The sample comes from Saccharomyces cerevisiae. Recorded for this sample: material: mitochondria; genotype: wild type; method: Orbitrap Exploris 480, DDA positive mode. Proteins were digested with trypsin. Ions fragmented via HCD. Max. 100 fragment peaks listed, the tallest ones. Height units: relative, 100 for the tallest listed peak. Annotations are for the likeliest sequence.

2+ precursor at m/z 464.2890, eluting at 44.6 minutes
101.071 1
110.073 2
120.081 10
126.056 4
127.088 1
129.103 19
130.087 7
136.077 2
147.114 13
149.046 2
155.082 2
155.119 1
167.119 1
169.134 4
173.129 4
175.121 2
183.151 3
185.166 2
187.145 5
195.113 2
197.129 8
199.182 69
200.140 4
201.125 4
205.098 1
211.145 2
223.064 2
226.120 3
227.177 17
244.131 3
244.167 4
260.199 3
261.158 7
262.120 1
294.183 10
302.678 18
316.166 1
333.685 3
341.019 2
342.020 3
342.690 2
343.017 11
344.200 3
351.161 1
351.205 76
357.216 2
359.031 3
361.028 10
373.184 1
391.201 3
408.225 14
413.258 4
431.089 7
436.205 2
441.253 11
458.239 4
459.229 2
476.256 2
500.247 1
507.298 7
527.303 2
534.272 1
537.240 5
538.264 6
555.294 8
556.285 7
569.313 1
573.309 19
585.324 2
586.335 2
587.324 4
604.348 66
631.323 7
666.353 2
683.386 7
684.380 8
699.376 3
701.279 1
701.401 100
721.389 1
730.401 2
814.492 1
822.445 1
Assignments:
mz,ion
147.114,y1 +K
261.158,y2 +N
408.225,y3 +F
507.298,y4 +V
604.348,y5 +P
302.678,y5++
701.401,y6 +P
351.205,y6++
814.492,y7 +L
227.177,b2 +IL
129.103,y1-H2O
130.087,y1-NH3
244.131,y2-NH3
391.201,y3-NH3
587.324,y5-NH3
684.380,y6-NH3
342.690,y6-NH3++
199.182,a2
167.119,PP-CO internal
169.134,PV-CO internal
183.151,LP-CO internal
195.113,PP internal
197.129,PV internal
211.145,LP internal
262.120,FN internal
294.183,PPV internal
344.200,PVF internal
441.253,PPVF internal
458.239,PVFN internal
555.294,PPVFN internal
120.081,immonium F
Potential peptides:
* ILPPVFNK - firm, 99%
PTMs: none; Chemical formula: C46H74N10O10; Theoretical neutral mass: 926.5589 Da; Precursor error: +4.9 ppm; Species: Saccharomyces cerevisiae; Measured neutral mass: 926.563 Da